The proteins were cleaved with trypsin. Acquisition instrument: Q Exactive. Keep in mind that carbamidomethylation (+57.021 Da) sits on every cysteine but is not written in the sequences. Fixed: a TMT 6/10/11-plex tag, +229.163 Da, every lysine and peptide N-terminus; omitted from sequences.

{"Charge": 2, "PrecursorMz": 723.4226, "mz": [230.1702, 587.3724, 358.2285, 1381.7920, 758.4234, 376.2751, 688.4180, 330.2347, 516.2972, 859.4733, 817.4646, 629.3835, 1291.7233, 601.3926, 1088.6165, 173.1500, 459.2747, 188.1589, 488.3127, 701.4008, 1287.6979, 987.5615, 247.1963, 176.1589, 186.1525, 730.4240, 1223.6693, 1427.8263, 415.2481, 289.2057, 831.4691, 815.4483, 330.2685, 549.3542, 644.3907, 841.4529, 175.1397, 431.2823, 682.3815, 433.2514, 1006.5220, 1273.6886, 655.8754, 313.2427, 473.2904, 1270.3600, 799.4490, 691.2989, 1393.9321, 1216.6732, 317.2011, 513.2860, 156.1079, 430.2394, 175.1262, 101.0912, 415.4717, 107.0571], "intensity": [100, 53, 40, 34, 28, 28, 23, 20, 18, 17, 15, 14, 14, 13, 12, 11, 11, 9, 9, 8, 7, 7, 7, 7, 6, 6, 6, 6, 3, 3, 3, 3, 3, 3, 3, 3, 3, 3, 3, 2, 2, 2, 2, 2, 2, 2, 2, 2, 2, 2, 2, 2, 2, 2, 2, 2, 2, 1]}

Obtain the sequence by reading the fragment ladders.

The neutral mass is 1444.831 Da for the 2+ precursor at m/z 723.4226.

y ladder, read from the C-terminal end, beginning with water plus a proton (19.018):
y1 376.2751: +357.2573 = K(+229.16)
y3 587.3724: +211.0973 = perhaps N + P (order unknown)
y4 688.4180: +101.0456 = T
y5 817.4646: +129.0466 = E
y7 987.5615: +170.0969 = perhaps A + V, or G + L/I (order unknown)
y8 1088.6165: +101.0550 = T
MH+ - last y ion: 357.22 = Q with the terminal +229.16

Reading the b ions from the N-terminus, with a proton (1.007) as the start:
b1 358.2285: +357.2212 = Q with the terminal +229.16
b2 459.2747: +101.0462 = T
b3 516.2972: +57.0225 = G
b4 629.3835: +113.0863 = L/I
b5 758.4234: +129.0399 = E
b6 859.4733: +101.0499 = T
From the last b ion up to MH+ less water: 568.35 = an unassigned stretch

Together the steps give QTGLET<gap 211.0973>K, with each open stretch written as its mass. Each L may be isoleucine.

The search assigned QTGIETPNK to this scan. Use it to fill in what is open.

211.0973 Da is PN, whose residues add up to 211.096.
Calculated mass 1444.829 Da; observed 1444.831 Da.

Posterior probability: 99%
What each peak is:
y1 376.2751
y3 587.3724
y4 688.4180
y5 817.4646
y7 987.5615
y8 1088.6165
b1 358.2285
b2 459.2747
b3 516.2972
b4 629.3835
b5 758.4234
b6 859.4733
y2-NH3 473.2904
y5-H2O 799.4490
b6-H2O 841.4529
a1 330.2347
a2 431.2823
a5 730.4240
tag ion 230.1702